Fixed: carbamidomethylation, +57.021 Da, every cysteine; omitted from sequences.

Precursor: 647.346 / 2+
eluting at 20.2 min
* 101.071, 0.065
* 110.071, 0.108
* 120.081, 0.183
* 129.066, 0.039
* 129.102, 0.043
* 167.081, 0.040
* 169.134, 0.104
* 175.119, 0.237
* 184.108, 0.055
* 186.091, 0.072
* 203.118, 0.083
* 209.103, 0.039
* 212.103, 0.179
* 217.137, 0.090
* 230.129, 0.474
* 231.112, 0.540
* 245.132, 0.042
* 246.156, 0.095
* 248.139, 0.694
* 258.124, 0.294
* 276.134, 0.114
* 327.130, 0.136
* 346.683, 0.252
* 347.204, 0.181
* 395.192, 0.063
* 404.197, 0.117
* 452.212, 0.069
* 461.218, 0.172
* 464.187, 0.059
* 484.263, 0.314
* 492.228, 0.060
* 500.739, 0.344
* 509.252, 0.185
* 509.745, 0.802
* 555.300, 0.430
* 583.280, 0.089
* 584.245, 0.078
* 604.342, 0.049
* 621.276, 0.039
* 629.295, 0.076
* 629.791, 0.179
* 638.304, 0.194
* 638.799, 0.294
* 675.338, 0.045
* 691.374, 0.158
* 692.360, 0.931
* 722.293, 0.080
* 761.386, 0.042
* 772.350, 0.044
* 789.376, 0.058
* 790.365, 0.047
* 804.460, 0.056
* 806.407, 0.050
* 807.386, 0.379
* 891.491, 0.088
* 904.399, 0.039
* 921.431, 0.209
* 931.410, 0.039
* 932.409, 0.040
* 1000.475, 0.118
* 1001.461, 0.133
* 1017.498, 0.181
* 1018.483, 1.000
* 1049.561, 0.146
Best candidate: LMGTSISGSALTR
Confidence in the match: probable
Other possibilities: none found
Mods: none
Calculated monoisotopic mass: 1292.6758 Da
Intensity explained: 7%
Bonds covered: 6 of 12
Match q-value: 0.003
From protein: Protein DIA2 (DIA2, Q08496)
Position in protein: 558-570
Protein's organism: Saccharomyces cerevisiae
Cleavage: one end was not made by the enzyme
Residues the ladder does not order: L1-M2, G3-T4, G8-T12
Annotated peaks:
y1 175.119
a2 217.137
b2 245.132
y6 604.342
y7 691.374
y8 804.460
y9 891.491
y11 1049.561

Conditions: Organism(s): Saccharomyces cerevisiae. Conditions of this sample: strain: W303 background; material: cell extract immunoprecipitate; time: mid S-phase; extract: IgG immunoprecipitation, gel lane cut into 40 slices. Protease for the digest: trypsin. What were the spectra measured on? Orbitrap Exploris 480.